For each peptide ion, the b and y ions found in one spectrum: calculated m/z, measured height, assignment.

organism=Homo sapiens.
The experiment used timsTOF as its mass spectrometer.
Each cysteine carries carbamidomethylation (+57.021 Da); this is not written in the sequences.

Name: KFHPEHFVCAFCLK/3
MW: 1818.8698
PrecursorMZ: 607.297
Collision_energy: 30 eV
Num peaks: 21
388.6956 43 b6++
413.2296 37 b3
420.2275 27 y3
462.2298 49 b7++
511.7640 5 b8++
567.2960 47 y4
591.2833 59 y9++
591.7793 48 b9++
638.3331 27 y5
639.3250 39 b5
655.8046 13 y10++
700.8320 25 b11++
704.3311 52 y11++
772.8605 58 y12++
776.3839 33 b6
780.8474 36 b12++
798.3637 100 y6
846.3947 32 y13++
897.4321 29 y7
1044.5005 14 y8
1407.6548 24 y11

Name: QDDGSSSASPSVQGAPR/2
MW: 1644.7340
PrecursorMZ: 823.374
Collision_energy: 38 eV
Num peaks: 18
272.1717 30 y2
359.1198 37 b3
400.2303 57 y4
503.1732 31 b5
528.2889 39 y5
590.2053 23 b6
714.3893 10 y7
748.2744 51 b8
811.4421 100 y8
835.3065 71 b9
898.4741 17 y9
969.5112 54 y10
1019.3912 30 b11
1056.5432 35 y11
1118.4596 21 b12
1143.5753 26 y12
1230.6073 10 y13
1287.6288 36 y14

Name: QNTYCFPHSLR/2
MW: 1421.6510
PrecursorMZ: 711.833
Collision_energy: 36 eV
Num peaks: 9
344.1565 54 b3
375.2350 85 y3
512.2939 68 y4
609.3467 100 y5
667.2504 56 b5
756.4152 32 y6
916.4458 39 y7
1079.5092 63 y8
1294.5997 30 y10